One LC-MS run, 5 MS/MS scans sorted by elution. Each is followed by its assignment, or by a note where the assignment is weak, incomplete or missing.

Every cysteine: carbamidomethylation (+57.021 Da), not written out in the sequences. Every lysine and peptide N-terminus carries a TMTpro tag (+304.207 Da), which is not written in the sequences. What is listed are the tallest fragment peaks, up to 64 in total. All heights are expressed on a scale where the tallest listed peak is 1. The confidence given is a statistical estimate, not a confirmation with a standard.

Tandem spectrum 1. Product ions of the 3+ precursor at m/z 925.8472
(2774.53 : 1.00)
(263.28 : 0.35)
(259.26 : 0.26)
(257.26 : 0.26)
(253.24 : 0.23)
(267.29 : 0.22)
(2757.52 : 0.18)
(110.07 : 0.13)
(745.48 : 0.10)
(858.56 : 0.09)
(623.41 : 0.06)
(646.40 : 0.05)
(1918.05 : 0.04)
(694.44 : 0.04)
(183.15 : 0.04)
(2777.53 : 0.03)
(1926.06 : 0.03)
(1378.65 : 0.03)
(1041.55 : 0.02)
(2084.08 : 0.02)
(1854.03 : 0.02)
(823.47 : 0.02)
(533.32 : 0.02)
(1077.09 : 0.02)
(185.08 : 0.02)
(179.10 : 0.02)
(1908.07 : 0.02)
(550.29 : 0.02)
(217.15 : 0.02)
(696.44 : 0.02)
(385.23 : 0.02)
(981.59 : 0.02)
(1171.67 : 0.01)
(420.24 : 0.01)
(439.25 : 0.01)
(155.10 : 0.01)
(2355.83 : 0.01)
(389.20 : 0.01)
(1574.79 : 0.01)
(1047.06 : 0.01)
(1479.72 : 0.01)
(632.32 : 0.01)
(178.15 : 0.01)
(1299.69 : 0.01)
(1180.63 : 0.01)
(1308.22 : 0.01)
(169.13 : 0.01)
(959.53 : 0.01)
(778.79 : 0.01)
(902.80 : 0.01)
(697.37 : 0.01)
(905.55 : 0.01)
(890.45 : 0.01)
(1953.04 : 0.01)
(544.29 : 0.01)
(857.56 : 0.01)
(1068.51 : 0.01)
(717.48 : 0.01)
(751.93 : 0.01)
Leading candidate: DILVLPLDLTDTDSHEAATK
Confidence in the match: very high, 99%
Modifications: only the fixed ones
Fragment ions:
(2774.53 : 1.00) unknown
(263.28 : 0.35) unknown
(259.26 : 0.26) unknown
(257.26 : 0.26) unknown
(253.24 : 0.23) unknown
(267.29 : 0.22) unknown
(2757.52 : 0.18) unknown
(110.07 : 0.13) imm H
(745.48 : 0.10) b4
(858.56 : 0.09) b5
(623.41 : 0.06) y3
(646.40 : 0.05) b3
(1918.05 : 0.04) unknown
(694.44 : 0.04) y4
(183.15 : 0.04) unknown
(2777.53 : 0.03) unknown
(1926.06 : 0.03) unknown
(1378.65 : 0.03) y10
(1041.55 : 0.02) b16++
(2084.08 : 0.02) unknown
(1854.03 : 0.02) unknown
(823.47 : 0.02) y5
(533.32 : 0.02) b2
(1077.09 : 0.02) unknown
(185.08 : 0.02) unknown
(179.10 : 0.02) unknown
(1908.07 : 0.02) unknown
(550.29 : 0.02) unknown
(217.15 : 0.02) unknown
(696.44 : 0.02) unknown
(385.23 : 0.02) unknown
(981.59 : 0.02) unknown
(1171.67 : 0.01) unknown
(420.24 : 0.01) b1
(439.25 : 0.01) unknown
(155.10 : 0.01) unknown
(2355.83 : 0.01) unknown
(389.20 : 0.01) unknown
(1574.79 : 0.01) y12-H2O
(1047.06 : 0.01) unknown
(1479.72 : 0.01) y11
(632.32 : 0.01) y9++
(178.15 : 0.01) unknown
(1299.69 : 0.01) unknown
(1180.63 : 0.01) unknown
(1308.22 : 0.01) unknown
(169.13 : 0.01) unknown
(959.53 : 0.01) unknown
(778.79 : 0.01) unknown
(902.80 : 0.01) unknown
(697.37 : 0.01) unknown
(905.55 : 0.01) unknown
(890.45 : 0.01) unknown
(1953.04 : 0.01) b15
(544.29 : 0.01) unknown
(857.56 : 0.01) unknown
(1068.51 : 0.01) unknown
(717.48 : 0.01) a4
(751.93 : 0.01) unknown

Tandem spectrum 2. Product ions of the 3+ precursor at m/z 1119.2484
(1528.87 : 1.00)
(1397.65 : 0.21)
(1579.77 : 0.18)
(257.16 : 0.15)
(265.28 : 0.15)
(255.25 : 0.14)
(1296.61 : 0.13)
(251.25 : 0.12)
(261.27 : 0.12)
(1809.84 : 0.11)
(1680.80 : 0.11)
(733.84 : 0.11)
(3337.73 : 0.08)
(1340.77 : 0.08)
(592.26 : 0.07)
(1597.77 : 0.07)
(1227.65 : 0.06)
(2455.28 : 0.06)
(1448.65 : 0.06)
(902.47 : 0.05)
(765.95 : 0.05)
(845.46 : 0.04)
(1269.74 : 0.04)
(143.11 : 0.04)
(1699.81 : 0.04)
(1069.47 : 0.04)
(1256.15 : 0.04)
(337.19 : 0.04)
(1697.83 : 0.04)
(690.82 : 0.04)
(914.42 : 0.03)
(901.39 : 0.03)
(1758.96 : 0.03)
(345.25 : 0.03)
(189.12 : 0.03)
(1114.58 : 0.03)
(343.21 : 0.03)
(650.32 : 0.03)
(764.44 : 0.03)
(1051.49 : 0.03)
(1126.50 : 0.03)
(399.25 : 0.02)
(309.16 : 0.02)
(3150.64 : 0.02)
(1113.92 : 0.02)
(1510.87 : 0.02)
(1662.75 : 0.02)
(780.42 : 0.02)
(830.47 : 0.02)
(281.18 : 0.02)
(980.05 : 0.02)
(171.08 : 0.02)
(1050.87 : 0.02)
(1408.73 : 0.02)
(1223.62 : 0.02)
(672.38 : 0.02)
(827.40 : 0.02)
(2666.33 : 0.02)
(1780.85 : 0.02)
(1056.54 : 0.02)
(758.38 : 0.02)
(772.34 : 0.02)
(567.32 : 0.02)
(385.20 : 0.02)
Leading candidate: FCCEPAGGLTSLTEPPKGPGFGVQAGL
Confidence in the match: high, 90%
Modifications: only the fixed ones
Fragment ions:
(1528.87 : 1.00) y13
(1397.65 : 0.21) b10
(1579.77 : 0.18) b12-H2O
(257.16 : 0.15) unknown
(265.28 : 0.15) unknown
(255.25 : 0.14) unknown
(1296.61 : 0.13) b9
(251.25 : 0.12) unknown
(261.27 : 0.12) unknown
(1809.84 : 0.11) b14-H2O
(1680.80 : 0.11) b13-H2O
(733.84 : 0.11) unknown
(3337.73 : 0.08) unknown
(1340.77 : 0.08) unknown
(592.26 : 0.07) unknown
(1597.77 : 0.07) b12
(1227.65 : 0.06) b17++
(2455.28 : 0.06) unknown
(1448.65 : 0.06) unknown
(902.47 : 0.05) y10
(765.95 : 0.05) unknown
(845.46 : 0.04) y9
(1269.74 : 0.04) unknown
(143.11 : 0.04) unknown
(1699.81 : 0.04) unknown
(1069.47 : 0.04) b6
(1256.15 : 0.04) b18++
(337.19 : 0.04) unknown
(1697.83 : 0.04) unknown
(690.82 : 0.04) unknown
(914.42 : 0.03) unknown
(901.39 : 0.03) b4
(1758.96 : 0.03) y15
(345.25 : 0.03) unknown
(189.12 : 0.03) unknown
(1114.58 : 0.03) unknown
(343.21 : 0.03) unknown
(650.32 : 0.03) unknown
(764.44 : 0.03) unknown
(1051.49 : 0.03) b6-H2O
(1126.50 : 0.03) b7
(399.25 : 0.02) unknown
(309.16 : 0.02) unknown
(3150.64 : 0.02) b25-NH3
(1113.92 : 0.02) unknown
(1510.87 : 0.02) unknown
(1662.75 : 0.02) unknown
(780.42 : 0.02) unknown
(830.47 : 0.02) unknown
(281.18 : 0.02) unknown
(980.05 : 0.02) y17++
(171.08 : 0.02) unknown
(1050.87 : 0.02) unknown
(1408.73 : 0.02) unknown
(1223.62 : 0.02) unknown
(672.38 : 0.02) unknown
(827.40 : 0.02) unknown
(2666.33 : 0.02) unknown
(1780.85 : 0.02) unknown
(1056.54 : 0.02) unknown
(758.38 : 0.02) unknown
(772.34 : 0.02) b3
(567.32 : 0.02) unknown
(385.20 : 0.02) unknown

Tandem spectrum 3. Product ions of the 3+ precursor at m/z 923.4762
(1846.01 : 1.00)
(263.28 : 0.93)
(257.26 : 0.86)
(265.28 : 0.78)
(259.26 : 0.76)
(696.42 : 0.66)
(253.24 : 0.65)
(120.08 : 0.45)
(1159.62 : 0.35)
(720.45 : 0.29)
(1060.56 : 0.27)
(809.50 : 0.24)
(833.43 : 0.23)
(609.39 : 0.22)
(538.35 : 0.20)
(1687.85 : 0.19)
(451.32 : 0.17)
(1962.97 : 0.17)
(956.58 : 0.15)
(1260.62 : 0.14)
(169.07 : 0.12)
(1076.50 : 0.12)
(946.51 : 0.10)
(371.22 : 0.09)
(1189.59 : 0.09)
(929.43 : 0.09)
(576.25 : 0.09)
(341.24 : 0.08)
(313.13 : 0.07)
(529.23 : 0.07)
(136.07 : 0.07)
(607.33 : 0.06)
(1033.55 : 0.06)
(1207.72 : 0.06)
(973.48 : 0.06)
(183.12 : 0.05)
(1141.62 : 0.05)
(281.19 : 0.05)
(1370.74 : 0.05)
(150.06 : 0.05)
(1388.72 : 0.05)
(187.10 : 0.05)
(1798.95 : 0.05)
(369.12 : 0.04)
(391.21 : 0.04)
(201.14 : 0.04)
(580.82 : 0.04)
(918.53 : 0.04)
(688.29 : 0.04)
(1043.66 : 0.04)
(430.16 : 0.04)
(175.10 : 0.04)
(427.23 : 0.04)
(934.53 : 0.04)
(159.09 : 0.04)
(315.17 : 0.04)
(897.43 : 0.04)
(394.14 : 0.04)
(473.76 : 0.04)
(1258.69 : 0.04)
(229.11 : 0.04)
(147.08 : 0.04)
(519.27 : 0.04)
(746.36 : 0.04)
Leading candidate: MSSFGDFIALSDVCDVPTAK
Confidence in the match: high, 90%
Modifications: only the fixed ones
Fragment ions:
(1846.01 : 1.00) unknown
(263.28 : 0.93) unknown
(257.26 : 0.86) unknown
(265.28 : 0.78) unknown
(259.26 : 0.76) unknown
(696.42 : 0.66) unknown
(253.24 : 0.65) unknown
(120.08 : 0.45) imm F
(1159.62 : 0.35) unknown
(720.45 : 0.29) y4
(1060.56 : 0.27) unknown
(809.50 : 0.24) unknown
(833.43 : 0.23) unknown
(609.39 : 0.22) unknown
(538.35 : 0.20) unknown
(1687.85 : 0.19) unknown
(451.32 : 0.17) y1
(1962.97 : 0.17) unknown
(956.58 : 0.15) unknown
(1260.62 : 0.14) b9
(169.07 : 0.12) unknown
(1076.50 : 0.12) b7
(946.51 : 0.10) unknown
(371.22 : 0.09) unknown
(1189.59 : 0.09) b8
(929.43 : 0.09) b6
(576.25 : 0.09) unknown
(341.24 : 0.08) unknown
(313.13 : 0.07) unknown
(529.23 : 0.07) unknown
(136.07 : 0.07) unknown
(607.33 : 0.06) unknown
(1033.55 : 0.06) unknown
(1207.72 : 0.06) unknown
(973.48 : 0.06) unknown
(183.12 : 0.05) unknown
(1141.62 : 0.05) unknown
(281.19 : 0.05) unknown
(1370.74 : 0.05) unknown
(150.06 : 0.05) unknown
(1388.72 : 0.05) unknown
(187.10 : 0.05) unknown
(1798.95 : 0.05) unknown
(369.12 : 0.04) unknown
(391.21 : 0.04) unknown
(201.14 : 0.04) unknown
(580.82 : 0.04) unknown
(918.53 : 0.04) unknown
(688.29 : 0.04) unknown
(1043.66 : 0.04) unknown
(430.16 : 0.04) unknown
(175.10 : 0.04) unknown
(427.23 : 0.04) unknown
(934.53 : 0.04) unknown
(159.09 : 0.04) unknown
(315.17 : 0.04) unknown
(897.43 : 0.04) unknown
(394.14 : 0.04) unknown
(473.76 : 0.04) unknown
(1258.69 : 0.04) unknown
(229.11 : 0.04) unknown
(147.08 : 0.04) unknown
(519.27 : 0.04) unknown
(746.36 : 0.04) unknown

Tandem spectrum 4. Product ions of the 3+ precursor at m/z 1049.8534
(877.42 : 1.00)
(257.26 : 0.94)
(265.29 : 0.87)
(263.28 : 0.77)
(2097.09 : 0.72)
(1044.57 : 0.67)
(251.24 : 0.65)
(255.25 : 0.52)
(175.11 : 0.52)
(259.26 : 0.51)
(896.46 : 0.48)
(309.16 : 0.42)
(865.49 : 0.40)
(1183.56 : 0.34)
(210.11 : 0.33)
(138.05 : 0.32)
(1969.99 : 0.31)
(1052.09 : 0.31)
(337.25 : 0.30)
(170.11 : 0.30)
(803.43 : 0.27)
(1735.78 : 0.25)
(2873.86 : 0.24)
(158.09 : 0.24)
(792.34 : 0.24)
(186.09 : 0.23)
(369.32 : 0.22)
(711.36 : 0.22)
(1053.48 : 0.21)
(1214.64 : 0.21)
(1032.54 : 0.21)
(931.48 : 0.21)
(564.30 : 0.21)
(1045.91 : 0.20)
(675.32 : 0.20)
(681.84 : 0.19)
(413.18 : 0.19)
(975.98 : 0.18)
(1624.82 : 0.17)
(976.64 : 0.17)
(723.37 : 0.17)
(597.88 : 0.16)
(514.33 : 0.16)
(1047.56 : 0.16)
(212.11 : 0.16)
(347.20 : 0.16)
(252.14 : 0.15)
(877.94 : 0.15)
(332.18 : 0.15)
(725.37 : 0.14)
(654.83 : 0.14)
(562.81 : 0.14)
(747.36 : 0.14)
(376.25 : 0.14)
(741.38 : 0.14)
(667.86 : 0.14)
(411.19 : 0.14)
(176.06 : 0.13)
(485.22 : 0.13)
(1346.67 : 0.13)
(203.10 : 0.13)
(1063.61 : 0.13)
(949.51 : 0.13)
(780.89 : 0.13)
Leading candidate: APSGGQELTSEFNMVLESYQLLCNR
Confidence in the match: low, 60%
Fragment ions:
(877.42 : 1.00) unknown
(257.26 : 0.94) unknown
(265.29 : 0.87) unknown
(263.28 : 0.77) unknown
(2097.09 : 0.72) unknown
(1044.57 : 0.67) b8
(251.24 : 0.65) unknown
(255.25 : 0.52) unknown
(175.11 : 0.52) unknown
(259.26 : 0.51) unknown
(896.46 : 0.48) unknown
(309.16 : 0.42) unknown
(865.49 : 0.40) unknown
(1183.56 : 0.34) unknown
(210.11 : 0.33) unknown
(138.05 : 0.32) unknown
(1969.99 : 0.31) unknown
(1052.09 : 0.31) unknown
(337.25 : 0.30) unknown
(170.11 : 0.30) unknown
(803.43 : 0.27) y6
(1735.78 : 0.25) unknown
(2873.86 : 0.24) unknown
(158.09 : 0.24) y1-NH3
(792.34 : 0.24) unknown
(186.09 : 0.23) unknown
(369.32 : 0.22) unknown
(711.36 : 0.22) unknown
(1053.48 : 0.21) unknown
(1214.64 : 0.21) b10-H2O
(1032.54 : 0.21) unknown
(931.48 : 0.21) b7
(564.30 : 0.21) unknown
(1045.91 : 0.20) unknown
(675.32 : 0.20) unknown
(681.84 : 0.19) unknown
(413.18 : 0.19) unknown
(975.98 : 0.18) unknown
(1624.82 : 0.17) unknown
(976.64 : 0.17) unknown
(723.37 : 0.17) unknown
(597.88 : 0.16) unknown
(514.33 : 0.16) unknown
(1047.56 : 0.16) unknown
(212.11 : 0.16) unknown
(347.20 : 0.16) unknown
(252.14 : 0.15) unknown
(877.94 : 0.15) unknown
(332.18 : 0.15) unknown
(725.37 : 0.14) unknown
(654.83 : 0.14) unknown
(562.81 : 0.14) unknown
(747.36 : 0.14) unknown
(376.25 : 0.14) b1
(741.38 : 0.14) unknown
(667.86 : 0.14) unknown
(411.19 : 0.14) unknown
(176.06 : 0.13) unknown
(485.22 : 0.13) unknown
(1346.67 : 0.13) unknown
(203.10 : 0.13) unknown
(1063.61 : 0.13) unknown
(949.51 : 0.13) unknown
(780.89 : 0.13) unknown

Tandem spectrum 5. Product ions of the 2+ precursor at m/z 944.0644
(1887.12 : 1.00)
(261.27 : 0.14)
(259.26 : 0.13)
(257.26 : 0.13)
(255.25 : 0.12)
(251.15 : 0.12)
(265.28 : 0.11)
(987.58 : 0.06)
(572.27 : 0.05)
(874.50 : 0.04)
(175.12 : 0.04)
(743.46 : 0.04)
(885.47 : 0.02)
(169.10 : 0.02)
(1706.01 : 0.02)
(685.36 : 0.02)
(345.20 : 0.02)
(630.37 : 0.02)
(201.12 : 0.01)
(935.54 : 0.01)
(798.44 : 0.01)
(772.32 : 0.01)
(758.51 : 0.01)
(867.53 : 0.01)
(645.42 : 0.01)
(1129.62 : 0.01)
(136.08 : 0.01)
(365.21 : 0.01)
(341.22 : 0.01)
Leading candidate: QVLLSAAEAAEVILR
Confidence in the match: low, 60%
Fragment ions:
(1887.12 : 1.00) p
(261.27 : 0.14) unknown
(259.26 : 0.13) unknown
(257.26 : 0.13) unknown
(255.25 : 0.12) unknown
(251.15 : 0.12) unknown
(265.28 : 0.11) unknown
(987.58 : 0.06) unknown
(572.27 : 0.05) unknown
(874.50 : 0.04) unknown
(175.12 : 0.04) y1
(743.46 : 0.04) unknown
(885.47 : 0.02) unknown
(169.10 : 0.02) unknown
(1706.01 : 0.02) unknown
(685.36 : 0.02) unknown
(345.20 : 0.02) unknown
(630.37 : 0.02) unknown
(201.12 : 0.01) unknown
(935.54 : 0.01) p-NH3++
(798.44 : 0.01) unknown
(772.32 : 0.01) unknown
(758.51 : 0.01) b4
(867.53 : 0.01) unknown
(645.42 : 0.01) b3
(1129.62 : 0.01) y11
(136.08 : 0.01) unknown
(365.21 : 0.01) unknown
(341.22 : 0.01) unknown
Probable second peptide in the scan: EPVLMLPASLCQDALSLLPGQDR/3 at m/z 943.17, with b4 (743.46), y7 (798.44), b5 (874.50), b6 (987.58)

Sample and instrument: Organism(s): Cricetulus griseus. The sample: run type: fraction series; strain: CHO-K1 GS; material: cells; extract: tryptic peptides, high pH reversed-phase fraction; fraction: fraction 3. For digestion, trypsin was used. The data come from timsTOF Pro.